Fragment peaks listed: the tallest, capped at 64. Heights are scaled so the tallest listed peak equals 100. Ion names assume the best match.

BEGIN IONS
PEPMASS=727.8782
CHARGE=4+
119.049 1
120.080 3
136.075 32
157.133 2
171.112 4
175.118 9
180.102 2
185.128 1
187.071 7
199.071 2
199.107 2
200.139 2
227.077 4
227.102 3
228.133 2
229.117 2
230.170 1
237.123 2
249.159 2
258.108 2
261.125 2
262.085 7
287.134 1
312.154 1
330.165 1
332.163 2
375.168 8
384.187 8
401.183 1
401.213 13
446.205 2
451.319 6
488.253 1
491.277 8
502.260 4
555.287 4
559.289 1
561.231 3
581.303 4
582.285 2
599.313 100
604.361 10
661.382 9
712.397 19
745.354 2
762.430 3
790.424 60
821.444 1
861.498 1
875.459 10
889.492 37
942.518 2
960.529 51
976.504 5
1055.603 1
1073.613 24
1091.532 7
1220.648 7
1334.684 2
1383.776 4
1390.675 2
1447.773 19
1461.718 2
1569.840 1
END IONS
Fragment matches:
* 175.118 = y1 +R
* 401.213 = y3 +PE
* 502.260 = y4 +T
* 599.313 = y5 +P
* 712.397 = y6 +I
* 875.459 = y7 +Y
* 976.504 = y8 +T
* 1091.532 = y9 +D
* 1390.675 = y12 +DAL
* 1461.718 = y13 +A
* 491.277 = b2 +[TMTpro]-GE
* 604.361 = b3 +L
* 661.382 = b4 +G
* 790.424 = b5 +E
* 889.492 = b6 +V
* 960.529 = b7 +A
* 1073.613 = b8 +I
* 1220.648 = b9 +M[Oxidation]
* 1334.684 = b10 +N
* 1447.773 = b11 +L
* 287.134 = y2-17
* 384.187 = y3-17
* 581.303 = y5-18
* 582.285 = y5-17
* 942.518 = b7-18
* 1055.603 = b8-18
* 1383.776 = b11-64
* 1569.840 = b13-64
* 762.430 = a5
* 861.498 = a6
* 157.133 = internal AI-28
* 171.112 = internal LG
* 185.128 = internal AI
* 187.071 = internal GE
* 199.107 = internal PT
* 200.139 = internal NL-28
* 227.102 = internal PE
* 228.133 = internal NL
* 229.117 = internal EV
* 258.108 = internal ADA
* 261.125 = internal IM[Oxidation]
* 262.085 = internal M[Oxidation]N
* 312.154 = internal LDT-18
* 330.165 = internal LDT
* 332.163 = internal AIM[Oxidation]
* 375.168 = internal IM[Oxidation]N
* 446.205 = internal AIM[Oxidation]N
* 488.253 = internal IM[Oxidation]NL
* 136.075 = imm. Y
Putative peptide: [TMTpro]-GELGEVAIM[Oxidation]NLADALDTYIPTPER
Est. probability: 0.99
Modified residues: a TMTpro tag on the N-terminus and oxidation on M9; Calculated monoisotopic mass: 2907.4860 Da; Precursor error: -0.8 ppm; Intensity explained: 94%; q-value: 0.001; Observed mass: 2907.484 Da; Order not shown by the fragments: G1-E2, D13-L15, P22-E23

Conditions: Proteins were digested with trypsin. MS used: Orbitrap Exploris 480. Multiply charged fragments may be listed at their singly charged m/z, since the data were charge-deconvoluted.